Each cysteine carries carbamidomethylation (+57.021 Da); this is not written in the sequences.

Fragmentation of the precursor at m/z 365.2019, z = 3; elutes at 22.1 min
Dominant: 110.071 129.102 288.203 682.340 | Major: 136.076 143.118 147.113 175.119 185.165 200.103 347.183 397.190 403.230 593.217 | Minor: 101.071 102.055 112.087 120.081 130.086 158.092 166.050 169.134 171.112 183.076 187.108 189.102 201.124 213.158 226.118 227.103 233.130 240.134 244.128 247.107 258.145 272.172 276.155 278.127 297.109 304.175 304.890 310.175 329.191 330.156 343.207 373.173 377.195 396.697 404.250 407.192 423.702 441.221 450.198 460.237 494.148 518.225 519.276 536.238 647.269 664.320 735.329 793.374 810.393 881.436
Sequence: IVAQYDKEK
Match probability: 99%
Mods: none
Molecular formula: C49H80N12O16
Calculated monoisotopic mass: 1092.5815 Da
Bonds covered: 7 of 8
Source protein: 1-phosphatidylinositol 4,5-bisphosphate phosphodiesterase beta-4 (PLCB4, Q15147)
Position in protein: 964-972
Order taken from the database: I1-V2
Fragment annotation: imm. Q = 101.071; imm. E = 102.055; y1-H2O = 129.102; y1-NH3 = 130.086; imm. Y = 136.076; y1 = 147.113; a2 = 185.165; b2 = 213.158; y2-H2O = 258.145; y2 = 276.155; int(DKE) = 373.173; y6-H2O++ = 396.697; y6-NH3++ = 397.190; y3 = 404.250; int(YDK) = 407.192; y7++ = 441.221; y4 = 519.276; int(YDKE) = 536.238; y5 = 682.340; y6-NH3 = 793.374; y6 = 810.393; y7 = 881.436

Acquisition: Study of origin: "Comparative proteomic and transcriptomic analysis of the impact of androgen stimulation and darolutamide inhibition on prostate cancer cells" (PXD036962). Sample: Homo sapiens. The sample was digested using trypsin. The spectra come from Q Exactive Plus, and fragmentation was by HCD.